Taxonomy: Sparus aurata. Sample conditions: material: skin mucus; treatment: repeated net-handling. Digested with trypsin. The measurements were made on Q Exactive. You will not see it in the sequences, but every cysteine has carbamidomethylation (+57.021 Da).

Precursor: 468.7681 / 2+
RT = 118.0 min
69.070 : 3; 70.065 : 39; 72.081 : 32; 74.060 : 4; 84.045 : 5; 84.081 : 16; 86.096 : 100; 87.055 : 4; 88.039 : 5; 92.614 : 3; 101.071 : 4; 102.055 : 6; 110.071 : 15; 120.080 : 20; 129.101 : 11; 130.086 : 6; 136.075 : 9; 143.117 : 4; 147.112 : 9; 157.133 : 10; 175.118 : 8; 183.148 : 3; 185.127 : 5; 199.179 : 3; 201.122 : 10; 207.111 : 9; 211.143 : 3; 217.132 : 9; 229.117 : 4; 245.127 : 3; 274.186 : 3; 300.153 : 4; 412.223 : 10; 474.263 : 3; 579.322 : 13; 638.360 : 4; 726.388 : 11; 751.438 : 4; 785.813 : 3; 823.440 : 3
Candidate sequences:
1. IPFGIFSR | probable, 95%
Chemical formula: C46H69N11O10; Explained intensity: 53%; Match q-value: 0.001; Protein: Leucine-rich repeat protein SHOC-2 (SHOC2, A0A671VR39); Stretches of unproven order: G4-S7
Peak labels:
70.065: Imm-P
86.096: Imm-L/I
120.080: Imm-F
175.118: y1
183.148: a2
211.143: b2
217.132: internal-PF-28
245.127: internal-PF
412.223: y7^2
579.322: y5
726.388: y6
823.440: y7